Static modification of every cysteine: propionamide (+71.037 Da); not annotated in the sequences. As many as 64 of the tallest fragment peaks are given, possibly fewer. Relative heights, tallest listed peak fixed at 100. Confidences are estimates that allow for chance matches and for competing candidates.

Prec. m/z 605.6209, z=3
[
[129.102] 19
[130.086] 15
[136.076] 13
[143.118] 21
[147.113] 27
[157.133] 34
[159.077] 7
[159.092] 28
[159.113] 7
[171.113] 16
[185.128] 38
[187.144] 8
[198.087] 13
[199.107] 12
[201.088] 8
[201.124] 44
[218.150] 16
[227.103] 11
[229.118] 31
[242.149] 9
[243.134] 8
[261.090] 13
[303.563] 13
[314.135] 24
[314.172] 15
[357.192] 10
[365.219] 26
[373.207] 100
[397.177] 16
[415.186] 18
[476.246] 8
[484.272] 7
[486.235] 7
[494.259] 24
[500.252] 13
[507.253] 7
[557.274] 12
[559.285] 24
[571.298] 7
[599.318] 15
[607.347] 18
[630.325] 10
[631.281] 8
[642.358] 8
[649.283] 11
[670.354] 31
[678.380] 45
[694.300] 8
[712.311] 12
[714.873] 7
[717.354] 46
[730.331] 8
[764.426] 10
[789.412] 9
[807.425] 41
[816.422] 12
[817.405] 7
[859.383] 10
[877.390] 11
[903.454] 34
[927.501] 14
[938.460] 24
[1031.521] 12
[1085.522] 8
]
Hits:
  VEPTDTSFMEAIEFAK	confident
PTMs: none
Theoretical neutral mass: 1813.8444 Da
Matched intensity: 38%
Bond coverage: 10 of 15
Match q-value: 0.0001
Observed mass: 1813.841 Da
Stretches of unproven order: V1-E2, P3-S7
Fragment assignments:
- y1-H2O, 129.102
- y1-NH3, 130.086
- y1, 147.113
- a2, 201.124
- y2, 218.150
- b2, 229.118
- PTD internal, 314.135
- y3, 365.219
- y4-H2O, 476.246
- y4, 494.259
- y5, 607.347
- PTDTSF internal, 649.283
- y6, 678.380
- b7-H2O, 712.311
- b7, 730.331
- y7-H2O, 789.412
- y7, 807.425
- b8-H2O, 859.383
- b8, 877.390
- y8, 938.460
- y9, 1085.522
Probably mixed in: LAEWVAIQSVSAWPEK [z=3] - b2 185.128, b3 314.172, y3 373.207, b4 500.252, y4 559.285, b5 599.318, y5 630.325, b6 670.354, y6 717.354, y7 816.422, y8 903.454, y9 1031.521

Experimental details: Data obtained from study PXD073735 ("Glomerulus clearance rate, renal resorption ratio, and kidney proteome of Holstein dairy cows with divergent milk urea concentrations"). The sample was sourced from Bos taurus. Experimental condition: strain: German Holstein; material: kidney cortex and medulla; medium: total mixed ration, 15% crude protein. Proteolysis was carried out with trypsin. The spectra were recorded on Q Exactive HF.